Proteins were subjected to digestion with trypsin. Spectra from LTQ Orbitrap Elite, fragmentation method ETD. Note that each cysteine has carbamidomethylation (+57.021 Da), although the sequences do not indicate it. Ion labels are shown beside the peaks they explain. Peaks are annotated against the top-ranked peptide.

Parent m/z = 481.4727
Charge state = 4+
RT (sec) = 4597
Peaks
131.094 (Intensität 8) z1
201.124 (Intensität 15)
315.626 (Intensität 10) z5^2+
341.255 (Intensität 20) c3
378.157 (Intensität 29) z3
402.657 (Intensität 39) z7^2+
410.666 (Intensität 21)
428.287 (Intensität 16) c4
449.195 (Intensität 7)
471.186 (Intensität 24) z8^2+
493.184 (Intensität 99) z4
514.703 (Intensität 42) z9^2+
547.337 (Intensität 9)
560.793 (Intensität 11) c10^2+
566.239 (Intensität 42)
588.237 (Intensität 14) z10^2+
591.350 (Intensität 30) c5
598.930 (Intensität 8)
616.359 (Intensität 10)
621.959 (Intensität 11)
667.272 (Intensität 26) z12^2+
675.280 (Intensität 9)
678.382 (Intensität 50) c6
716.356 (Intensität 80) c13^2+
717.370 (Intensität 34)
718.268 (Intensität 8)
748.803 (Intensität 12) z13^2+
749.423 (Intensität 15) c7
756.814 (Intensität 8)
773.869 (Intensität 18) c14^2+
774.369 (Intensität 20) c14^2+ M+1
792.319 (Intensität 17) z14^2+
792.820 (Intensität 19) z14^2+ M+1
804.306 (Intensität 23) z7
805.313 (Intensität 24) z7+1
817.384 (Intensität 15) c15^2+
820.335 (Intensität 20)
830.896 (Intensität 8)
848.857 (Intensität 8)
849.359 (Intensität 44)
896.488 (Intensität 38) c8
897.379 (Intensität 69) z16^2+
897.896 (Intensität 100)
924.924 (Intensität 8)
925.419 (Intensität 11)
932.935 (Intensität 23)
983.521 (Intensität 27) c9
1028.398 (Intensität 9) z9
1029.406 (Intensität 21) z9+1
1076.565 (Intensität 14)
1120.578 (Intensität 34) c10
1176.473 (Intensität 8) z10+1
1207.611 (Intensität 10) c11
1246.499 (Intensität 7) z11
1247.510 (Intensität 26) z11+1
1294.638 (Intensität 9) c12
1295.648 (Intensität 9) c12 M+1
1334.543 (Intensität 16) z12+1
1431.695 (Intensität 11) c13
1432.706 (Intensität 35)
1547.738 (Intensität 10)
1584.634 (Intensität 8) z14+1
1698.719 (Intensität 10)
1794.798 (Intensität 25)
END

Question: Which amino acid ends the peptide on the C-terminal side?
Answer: Residue: lysine (K).

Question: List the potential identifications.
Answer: LLPSYSAFSHSSHDSCK
Confidence: 99%

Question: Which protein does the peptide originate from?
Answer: Protocadherin 1 (Pcdh1, F7BJK1), residues 1026 to 1042.

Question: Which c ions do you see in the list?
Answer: c3, c4, c5, c6, c7, c8, c9, c10, c11, c12, c13, c14 and c15.

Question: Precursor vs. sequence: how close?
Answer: The theoretical value, m/z 481.4730, yields a relative error of -0.6 ppm.

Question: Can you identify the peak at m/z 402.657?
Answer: The peak at m/z 402.657 is z7^2+: the last 7 residues (SSHDSCK), charge 2+.